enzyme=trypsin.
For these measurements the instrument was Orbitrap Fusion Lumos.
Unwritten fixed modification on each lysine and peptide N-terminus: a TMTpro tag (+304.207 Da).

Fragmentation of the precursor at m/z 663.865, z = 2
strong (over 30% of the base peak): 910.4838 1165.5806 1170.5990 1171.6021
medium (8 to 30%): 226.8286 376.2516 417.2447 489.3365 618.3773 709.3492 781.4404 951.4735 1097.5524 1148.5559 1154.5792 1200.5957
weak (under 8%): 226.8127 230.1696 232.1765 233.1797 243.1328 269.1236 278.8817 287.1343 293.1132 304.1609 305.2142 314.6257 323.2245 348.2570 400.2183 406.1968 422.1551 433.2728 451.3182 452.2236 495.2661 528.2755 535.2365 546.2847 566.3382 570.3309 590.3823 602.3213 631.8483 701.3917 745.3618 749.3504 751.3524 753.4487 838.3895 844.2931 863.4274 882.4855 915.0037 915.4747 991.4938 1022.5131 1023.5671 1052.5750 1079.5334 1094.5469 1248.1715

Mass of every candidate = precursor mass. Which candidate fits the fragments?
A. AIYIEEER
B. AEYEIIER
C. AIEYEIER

Candidate C. The b and y ion matches total 6 for A, 6 for B and 12 for C.

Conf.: firm
Explained peaks: 287.1343 = y2-17 | 304.1609 = y2 | 305.2142 = tag ion | 348.2570 = a1 | 376.2516 = b1 | 400.2183 = y3-17 | 406.1968 = internal IEY | 417.2447 = y3 | 422.1551 = internal EYE | 489.3365 = b2 | 528.2755 = y4-18 | 535.2365 = internal IEYE | 546.2847 = y4 | 590.3823 = a3 | 618.3773 = b3 | 709.3492 = y5 | 753.4487 = a4 | 781.4404 = b4 | 838.3895 = y6 | 882.4855 = a5 | 910.4838 = b5 | 951.4735 = y7 | 1023.5671 = b6